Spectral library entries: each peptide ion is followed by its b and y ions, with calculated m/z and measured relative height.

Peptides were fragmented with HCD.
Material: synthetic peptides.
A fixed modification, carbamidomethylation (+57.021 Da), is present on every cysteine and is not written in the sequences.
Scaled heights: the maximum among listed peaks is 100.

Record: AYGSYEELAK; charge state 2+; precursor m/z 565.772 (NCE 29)
147.113 6 y1
218.150 5 y2
235.108 30 b2
292.129 7 b3
331.234 5 y3
376.695 1 y6(2+)
379.161 2 b4
420.211 1 y7(2+)
448.722 1 y8(2+)
460.277 5 y4
530.253 13 y9(2+)
589.319 7 y5
752.383 12 y6
839.415 13 y7
896.436 100 y8
913.394 1 b8
1059.499 3 y9

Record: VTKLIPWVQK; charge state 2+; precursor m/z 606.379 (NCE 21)
147.113 7 y1
201.123 9 b2
275.171 9 y2
329.218 16 b3
374.240 4 y3
442.302 32 b4
469.297 1 b8(2+)
506.321 85 y8(2+)
533.326 1 b9(2+)
555.386 62 b5
556.845 33 y9(2+)
560.319 3 y4
652.439 1 b6
657.372 100 y5
770.456 37 y6
838.519 3 b7
883.540 33 y7
937.587 5 b8
1011.635 9 y8
1065.646 4 b9
1112.683 1 y9

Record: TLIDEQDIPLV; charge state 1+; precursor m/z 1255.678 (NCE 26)
328.223 9 y3
441.307 7 y4
443.250 10 b4
700.351 10 b6
815.378 100 b7
928.462 65 y8
1025.515 9 b9
1138.599 10 b10

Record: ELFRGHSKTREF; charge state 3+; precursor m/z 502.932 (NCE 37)
166.086 19 y1
243.134 6 b2
340.690 5 y5(2+)
370.696 10 b6(2+)
384.206 14 y6(2+)
451.230 9 y3
452.735 7 y7(2+)
481.246 6 y8(2+)
552.278 99 y4
559.297 40 y9(2+)
603.325 18 b5
632.831 100 y10(2+)
680.373 67 y5
689.373 45 y11(2+)
740.384 22 b6
767.405 84 y6
904.464 7 y7
961.485 13 y8

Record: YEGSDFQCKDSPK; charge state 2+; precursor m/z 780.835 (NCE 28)
147.113 5 y1
244.166 33 y2
293.113 39 b2
331.198 30 y3
350.135 12 b3
437.167 4 b4
446.225 9 y4
505.242 8 y8(2+)
552.194 12 b5
562.756 6 y9(2+)
574.320 9 y5
606.272 13 y10(2+)
634.782 100 y11(2+)
699.304 42 y12(2+)
707.783 1 b12(2+)
734.350 27 y6
827.321 4 b7
862.409 17 y7
987.351 2 b8
1009.477 25 y8
1115.446 2 b9
1124.504 18 y9
1211.536 9 y10
1230.473 15 b10
1268.558 63 y11
1317.505 16 b11
1397.600 5 y12

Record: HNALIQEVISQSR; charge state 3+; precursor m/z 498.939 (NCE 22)
175.119 2 y1
218.619 1 b4(2+)
239.124 1 y4(2+)
252.109 1 b2
262.151 6 y2
275.161 9 b5(2+)
295.666 13 y5(2+)
323.146 1 b3
339.190 20 b6(2+)
345.201 6 y6(2+)
390.210 14 y3
403.711 49 b7(2+)
409.722 1 y7(2+)
436.230 27 b4
453.246 31 b8(2+)
473.751 5 y8(2+)
477.242 75 y4
509.788 6 b9(2+)
530.293 1 y9(2+)
549.314 39 b5
553.304 5 b10(2+)
590.326 100 y5
660.849 1 b12(2+)
677.373 19 b6
679.375 1 y12(2+)
689.394 24 y6
806.416 56 b7
818.437 25 y7
905.484 21 b8
946.495 2 y8
1018.568 1 b9

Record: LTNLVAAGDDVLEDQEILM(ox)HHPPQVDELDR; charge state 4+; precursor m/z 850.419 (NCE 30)
175.119 44 y1
215.139 30 b2
329.182 100 b3
442.266 57 b4
532.273 20 y4
534.770 37 y9(2+)
541.334 16 b5
603.299 15 y10(2+)
745.346 17 y12(2+)
777.374 11 y19(3+)
777.714 14 b21(3+)
801.888 13 y13(2+)
842.416 27 b23(3+)
858.430 23 y14(2+)
906.089 23 y23(3+)
922.952 14 y15(2+)
929.768 24 y24(3+)
953.447 59 y25(3+)
971.479 22 y8
986.470 15 y26(3+)
1044.494 43 y17(2+)
1068.532 75 y9
1069.552 57 b11
1109.016 39 y18(2+)
1165.558 55 y19(2+)
1166.068 79 b21(2+)
1205.591 13 y10

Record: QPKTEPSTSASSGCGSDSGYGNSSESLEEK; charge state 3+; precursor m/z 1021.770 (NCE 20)
276.155 2 y2
405.198 2 y3
584.304 2 b5
605.314 2 y5
821.389 2 y7
823.345 3 y16(2+)
839.355 3 b17(2+)
908.421 3 y8
931.871 3 y18(2+)
975.387 4 y19(2+)
992.913 5 b20(2+)
1018.903 3 y20(2+)
1021.424 100 b21(2+)
1079.485 8 y10
1201.570 2 b12
1229.999 1 b25(2+)
1240.504 4 y25(2+)
1242.548 2 y11
1299.570 3 y12
1386.602 3 y13
1501.629 1 y14

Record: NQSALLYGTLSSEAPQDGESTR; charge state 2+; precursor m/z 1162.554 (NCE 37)
175.119 13 y1
243.109 32 b2
330.141 11 b3
363.199 15 y3
401.178 10 b4
514.262 13 b5
549.263 100 y5
627.346 5 b6
664.290 10 y6
889.401 33 y8
960.438 20 y9
1176.513 8 y11
1263.545 16 y12
1376.629 8 y13
1477.677 5 y14
1534.698 24 y15
1697.761 11 y16

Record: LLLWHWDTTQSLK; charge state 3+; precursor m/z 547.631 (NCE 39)
147.113 100 y1
227.175 40 b2
260.197 28 y2
347.229 23 y3
475.287 13 y4
558.278 89 y9(2+)
576.335 10 y5
651.317 13 y10(2+)
677.383 30 y6
707.859 11 y11(2+)
764.401 8 y12(2+)
792.410 45 y7
978.489 93 y8
1115.548 23 y9

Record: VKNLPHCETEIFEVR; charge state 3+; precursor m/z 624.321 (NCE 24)
175.119 3 y1
228.171 14 b2
274.187 12 y2
275.653 1 y4(2+)
332.195 1 y5(2+)
342.214 4 b3
345.208 4 b6(2+)
403.230 4 y3
425.224 3 b7(2+)
455.298 8 b4
489.745 7 b8(2+)
540.269 6 b9(2+)
550.298 17 y4
552.350 1 b5
591.777 6 y9(2+)
604.790 15 b10(2+)
660.306 10 y10(2+)
661.332 12 b11(2+)
663.382 11 y5
689.409 5 b6
708.832 65 y11(2+)
734.866 3 b12(2+)
765.375 11 y12(2+)
792.425 8 y6
799.388 10 b13(2+)
822.396 100 y13(2+)
848.922 1 b14(2+)
849.440 1 b7
886.443 14 y14(2+)
893.473 9 y7
978.483 1 b8
1022.515 6 y8
1182.546 6 y9
1208.573 2 b10
1416.658 2 y11

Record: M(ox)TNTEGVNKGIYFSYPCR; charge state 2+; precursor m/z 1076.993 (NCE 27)
175.119 20 y1
249.090 20 b2
432.202 85 y3
464.181 12 b4
593.224 15 b5
595.266 26 y4
650.245 7 b6
682.298 40 y5
749.313 11 b7
780.885 19 y13(2+)
829.366 38 y6
845.406 9 y14(2+)
895.930 20 y15(2+)
952.952 23 y16(2+)
991.451 14 b9
992.429 78 y7
1048.473 9 b10
1105.514 17 y8
1161.557 20 b11
1162.535 100 y9
1290.630 31 y10
1324.620 16 b12
1404.673 66 y11
1560.763 48 y13
1689.805 12 y14
1721.784 12 b15
1790.853 9 y15

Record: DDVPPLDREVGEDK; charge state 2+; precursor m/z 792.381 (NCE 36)
147.113 12 y1
231.061 30 b2
262.140 20 y2
330.130 9 b3
391.182 1 y3
416.712 1 y7(2+)
427.182 2 b4
448.204 9 y4
530.767 1 y9(2+)
547.272 4 y5
579.293 46 y10(2+)
627.820 100 y11(2+)
676.315 2 y6
677.354 4 y12(2+)
734.868 1 y13(2+)
832.416 15 y7
908.447 1 b8
947.443 5 y8
1037.490 2 b9
1060.527 8 y9
1136.558 1 b10
1157.580 57 y10
1193.580 1 b11
1254.632 41 y11
1322.622 3 b12
1437.649 2 b13